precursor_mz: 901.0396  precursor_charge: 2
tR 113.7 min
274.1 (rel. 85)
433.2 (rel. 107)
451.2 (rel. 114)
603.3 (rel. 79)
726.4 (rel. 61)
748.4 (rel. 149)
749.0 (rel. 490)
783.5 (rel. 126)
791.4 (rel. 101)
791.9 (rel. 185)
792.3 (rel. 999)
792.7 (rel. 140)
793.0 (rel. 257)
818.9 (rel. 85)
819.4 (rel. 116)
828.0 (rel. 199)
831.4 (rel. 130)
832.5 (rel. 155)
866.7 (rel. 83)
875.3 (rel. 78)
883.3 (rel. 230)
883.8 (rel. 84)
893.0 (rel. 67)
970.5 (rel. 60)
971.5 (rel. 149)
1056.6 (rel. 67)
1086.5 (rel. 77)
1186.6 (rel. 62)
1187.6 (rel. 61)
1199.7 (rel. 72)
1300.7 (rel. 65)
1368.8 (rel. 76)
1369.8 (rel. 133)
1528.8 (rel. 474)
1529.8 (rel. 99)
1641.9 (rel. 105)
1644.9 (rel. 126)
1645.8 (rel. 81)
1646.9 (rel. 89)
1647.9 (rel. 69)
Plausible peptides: {"(+304.21)-QGLIDLLELIDVR": "highly likely, 90%"}
Calculated mass: 1800.0681 Da | Precursor mass error: -1.9 ppm | Intensity explained: 11% | Backbone bonds with an ion: 5 of 12 | Neutral mass: 1800.065 Da | Residues whose order the peaks leave open: G2-L3, I4-D5, L6-E8, L9-D11, V12-R13
Peak labels: [(274.1, "y2"), (433.2, "b1"), (603.3, "b3"), (726.4, "y6-H2O"), (831.4, "b5"), (970.5, "y8"), (1186.6, "b8"), (1368.8, "y12")]

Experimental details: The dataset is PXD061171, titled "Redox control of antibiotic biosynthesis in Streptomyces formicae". The biological material was derived from Streptomyces formicae. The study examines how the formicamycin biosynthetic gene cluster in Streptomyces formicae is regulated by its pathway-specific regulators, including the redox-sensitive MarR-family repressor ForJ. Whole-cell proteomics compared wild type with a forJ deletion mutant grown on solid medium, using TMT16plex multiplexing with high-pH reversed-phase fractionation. Sample details: material: whole-cell biomass; medium: SFM agar; time: 5 days growth. Proteins were subjected to digestion with trypsin. Instrument and fragmentation method: Orbitrap Eclipse, CID. The fragment scans are low resolution (about ±0.5 m/z).